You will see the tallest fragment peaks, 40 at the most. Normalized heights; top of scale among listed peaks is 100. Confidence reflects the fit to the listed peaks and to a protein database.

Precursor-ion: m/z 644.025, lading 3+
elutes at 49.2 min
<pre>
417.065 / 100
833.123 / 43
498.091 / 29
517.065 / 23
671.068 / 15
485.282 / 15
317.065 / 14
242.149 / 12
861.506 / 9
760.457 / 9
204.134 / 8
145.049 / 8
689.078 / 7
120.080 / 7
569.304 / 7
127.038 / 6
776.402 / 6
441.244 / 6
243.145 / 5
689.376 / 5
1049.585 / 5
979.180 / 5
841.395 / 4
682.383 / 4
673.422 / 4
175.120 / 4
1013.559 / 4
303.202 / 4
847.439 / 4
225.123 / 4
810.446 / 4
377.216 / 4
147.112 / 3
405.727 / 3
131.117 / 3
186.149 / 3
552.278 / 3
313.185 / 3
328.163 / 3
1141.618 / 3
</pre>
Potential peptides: {"LQAQGALAGASTTSSVVAAVK": "99%"}
Modified residues: none | Formula: C82H144N24O29 | Intensity explained: 18% | Order taken from the database: L1-Q2, G5-A6, A8-G9, S11-T12, S15-V20
Annotation:
* 147.112 = y1
* 225.123 = b2-NH3
* 242.149 = b2
* 313.185 = b3
* 441.244 = b4
* 552.278 = b6-NH3
* 569.304 = b6
* 673.422 = y7
* 682.383 = b7
* 760.457 = y8
* 810.446 = b9
* 861.506 = y9
* 1049.585 = y11

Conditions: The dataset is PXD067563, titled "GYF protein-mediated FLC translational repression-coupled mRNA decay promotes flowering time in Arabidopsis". Sample: Arabidopsis thaliana. Sample conditions: material: seedlings; time: 1 week old; genotype: wild type; treatment: GFP-Trap pull-down; extract: GFP-Trap immunoprecipitate, on-bead digest. The proteins had been digested by trypsin. Acquisition: HCD on Orbitrap Eclipse.